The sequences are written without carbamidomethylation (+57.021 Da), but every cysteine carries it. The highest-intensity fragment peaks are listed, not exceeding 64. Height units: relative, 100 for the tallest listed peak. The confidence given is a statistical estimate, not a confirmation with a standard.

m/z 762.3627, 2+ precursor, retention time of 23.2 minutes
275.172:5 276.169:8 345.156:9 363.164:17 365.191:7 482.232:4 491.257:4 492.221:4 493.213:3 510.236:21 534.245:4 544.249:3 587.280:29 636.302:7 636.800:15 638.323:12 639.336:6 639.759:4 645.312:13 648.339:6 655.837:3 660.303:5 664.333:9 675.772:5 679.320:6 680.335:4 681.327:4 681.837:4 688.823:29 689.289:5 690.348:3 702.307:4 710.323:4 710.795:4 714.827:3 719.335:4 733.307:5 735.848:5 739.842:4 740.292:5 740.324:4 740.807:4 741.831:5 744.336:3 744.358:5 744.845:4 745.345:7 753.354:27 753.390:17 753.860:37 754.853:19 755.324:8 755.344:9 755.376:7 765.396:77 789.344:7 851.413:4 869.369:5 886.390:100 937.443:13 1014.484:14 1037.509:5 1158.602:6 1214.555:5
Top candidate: FSQFKPSDYNYK, 99%
Chemical formula: C72H98N16O21 | Monoisotopic mass: 1522.7092 Da | Explained intensity: 56% | Measured neutral mass: 1522.711 Da | Order not fixed by the main ion series: Y9-N10, Y11-K12
Assigned peaks: 276.17 internal FK; 345.16 b3-H2O; 363.16 b3; 491.26 internal SQFK; 492.22 b4-H2O; 493.21 b4-NH3; 510.24 b4; 587.28 y4; 636.30 y10-H2O++; 636.80 y10-NH3++; 638.32 b5; 645.31 y10++; 688.82 y11++; 702.31 y5; 753.35 p-H2O++; 753.86 p-NH3++; 789.34 y6; 869.37 y7-NH3; 886.39 y7; 937.44 b8; 1014.48 y8; 1214.56 b10

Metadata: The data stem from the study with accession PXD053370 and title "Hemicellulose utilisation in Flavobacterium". The sample material stems from Flavobacterium sp. F52. The sample: strain: DSM2064 (UW101); material: whole cells; medium: minimal A medium with xyloglucan. Digested with trypsin. Which instrument? Orbitrap Fusion.